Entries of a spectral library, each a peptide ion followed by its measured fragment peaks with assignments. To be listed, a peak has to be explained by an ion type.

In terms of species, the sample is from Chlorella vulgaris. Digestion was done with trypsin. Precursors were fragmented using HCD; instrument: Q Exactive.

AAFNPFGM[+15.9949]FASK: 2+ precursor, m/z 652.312
• 115.087;112 a_2
• 120.081;999 imm(F)
• 129.102;169 y_1-H2O
• 130.086;57 y_1-NH3
• 143.081;84 b_2
• 147.113;77 y_1
• 234.145;72 y_2
• 290.148;79 b_3
• 302.148;33 internal PFG
• 305.182;31 y_3
• 359.170;69 internal FNP
• 418.716;34 y_8-CH4SO 2+
• 449.184;34 internal PFGM[+15.9949]
• 450.717;144 y_8 2+
• 452.253;46 y_4
• 592.311;72 y_6-CH4SO
• 656.305;106 y_6
• 803.376;88 y_7
• 836.428;224 y_8-CH4SO
Probability: 99%

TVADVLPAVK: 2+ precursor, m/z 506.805
• 129.102;430 y_1-H2O
• 130.086;164 y_1-NH3
• 147.113;292 y_1
• 173.128;999 a_2
• 201.123;281 b_2
• 244.165;149 a_3
• 246.181;51 y_2
• 268.166;80 internal PAV
• 286.139;126 internal VAD
• 414.271;381 y_4
• 527.352;64 y_5
• 626.420;44 y_6
• 741.455;63 y_7
• 812.486;240 y_8
Probability: 99%

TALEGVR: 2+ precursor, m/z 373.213
• 102.055;73 imm(E)
• 112.087;73 imm(R-NH3)
• 145.097;999 a_2
• 157.133;127 internal AL-CO
• 158.092;117 y_1-NH3
• 173.092;416 b_2
• 175.119;421 y_1
• 185.128;60 internal AL
• 187.071;40 internal EG
• 215.138;107 internal LE-CO
• 243.133;59 internal LE
• 300.154;41 internal LEG
• 331.208;435 y_3
• 442.237;83 y_4-H2O
• 460.251;491 y_4
• 556.306;42 y_5-NH3
• 573.335;884 y_5
• 644.372;231 y_6
Probability: 99%

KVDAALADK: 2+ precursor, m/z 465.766
• 101.108;47 a_1
• 129.102;999 y_1-H2O
• 130.086;214 y_1-NH3
• 147.113;322 y_1
• 244.128;51 y_2-H2O
• 258.108;157 internal DAA
• 262.139;135 y_2
• 286.140;64 internal VDA
• 315.165;45 y_3-H2O
• 333.175;160 y_3
• 357.176;41 internal VDAA
• 371.192;86 internal DAAL
• 446.259;85 y_4
• 457.253;100 p-NH3 2+
• 517.299;51 y_5
• 588.332;91 y_6
• 703.360;299 y_7
• 802.429;198 y_8
Probability: 99%

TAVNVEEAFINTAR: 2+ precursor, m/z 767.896
• 102.055;337 imm(E)
• 120.081;999 imm(F)
• 145.097;424 a_2
• 173.092;603 b_2
• 175.119;676 y_1
• 244.165;237 a_3
• 254.149;137 b_3-H2O
• 369.176;147 b_4-NH3
• 386.203;143 b_4
• 721.394;259 y_6
• 792.429;320 y_7
• 921.472;463 y_8
• 1050.519;856 y_9
• 1149.584;253 y_10
• 1263.618;314 y_11
• 1264.610;320 y_11 iso1
Probability: 99%

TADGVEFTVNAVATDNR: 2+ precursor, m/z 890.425
• 120.081;170 imm(F)
• 129.102;432 internal GV-CO
• 145.097;263 a_2
• 155.081;80 b_2-H2O
• 157.097;80 internal GV
• 173.092;311 b_2
• 175.119;311 y_1
• 201.123;205 internal TV
• 229.117;89 internal VE
• 244.092;171 internal ADG
• 272.125;85 internal DGV
• 288.120;193 b_3
• 289.162;836 y_2
• 315.168;83 internal TVN
• 327.129;204 b_4-H2O
• 345.140;421 b_4
• 416.214;332 a_5
• 426.197;286 b_5-H2O
• 444.206;212 b_5
• 505.236;251 y_4
• 555.241;159 b_6-H2O
• 576.275;685 y_5
• 675.345;321 y_6
• 746.380;357 y_7
• 860.422;873 y_8
• 959.490;537 y_9
• 1060.537;819 y_10
• 1207.604;797 y_11
• 1318.643;88 y_12-H2O
• 1319.618;213 y_12-NH3
• 1336.650;999 y_12
Probability: 99%